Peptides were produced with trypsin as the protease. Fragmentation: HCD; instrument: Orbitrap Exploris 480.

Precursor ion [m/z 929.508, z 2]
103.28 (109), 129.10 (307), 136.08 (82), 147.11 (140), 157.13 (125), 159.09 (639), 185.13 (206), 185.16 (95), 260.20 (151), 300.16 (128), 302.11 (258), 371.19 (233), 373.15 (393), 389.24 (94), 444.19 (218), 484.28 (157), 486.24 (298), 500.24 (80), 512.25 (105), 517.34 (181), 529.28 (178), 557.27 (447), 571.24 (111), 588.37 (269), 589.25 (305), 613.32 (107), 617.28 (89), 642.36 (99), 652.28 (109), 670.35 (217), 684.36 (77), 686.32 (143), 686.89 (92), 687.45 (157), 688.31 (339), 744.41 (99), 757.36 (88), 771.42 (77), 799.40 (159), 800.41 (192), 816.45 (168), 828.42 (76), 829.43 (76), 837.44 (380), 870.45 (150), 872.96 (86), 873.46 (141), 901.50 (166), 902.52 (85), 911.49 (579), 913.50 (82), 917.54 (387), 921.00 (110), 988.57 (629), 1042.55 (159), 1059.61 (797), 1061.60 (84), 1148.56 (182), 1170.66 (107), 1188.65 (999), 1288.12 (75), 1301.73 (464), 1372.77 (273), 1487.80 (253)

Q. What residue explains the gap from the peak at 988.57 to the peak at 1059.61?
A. Between the peaks lies a gap of 71.04, matching alanine (A), for which the residue mass is 71.04.

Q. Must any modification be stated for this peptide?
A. No, there is none to report.

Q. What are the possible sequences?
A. LAWDALEAATEVAKELK (confidence 99%)

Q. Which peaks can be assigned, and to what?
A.
| m/z | ion |
|---|---|
| 1188.65 | y_11 |
| 1059.61 | y_10 |
| 159.09 | immonium W |
| 988.57 | y_9 |
| 1301.73 | y_12 |
| 557.27 | b_5 |
| 373.15 | internal AWD |
| 917.54 | y_8 |
| 837.44 | y_15^2 |
| 129.10 | y_1-H2O |
| 486.24 | b_4 |
| 1372.77 | y_13 |
| 588.37 | y_5 |
| 302.11 | internal WD |
| 1487.80 | y_14 |
| 444.19 | internal AWDA |
| 185.13 | b_2 |
| 517.34 | y_4 |
| 529.28 | a_5 |
| 799.40 | b_7 |
| 687.45 | y_6 |
| 260.20 | y_2 |
| 873.46 | y_16^2 M+1 |
| 147.11 | y_1 |
| 300.16 | internal DAL |
| 157.13 | a_2 |
| 642.36 | y_12-H2O^2 |
| 744.41 | y_14^2 |
| 389.24 | y_3 |
| 686.89 | y_13^2 |
| 872.96 | y_16^2 |

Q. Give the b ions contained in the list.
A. b2, b4, b5 and b7.

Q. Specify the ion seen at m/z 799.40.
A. It is b_7 at m/z 799.40: the first 7 residues (LAWDALE), charge 1+.

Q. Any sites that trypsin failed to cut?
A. Cleavage was missed after K14, for a total of 1.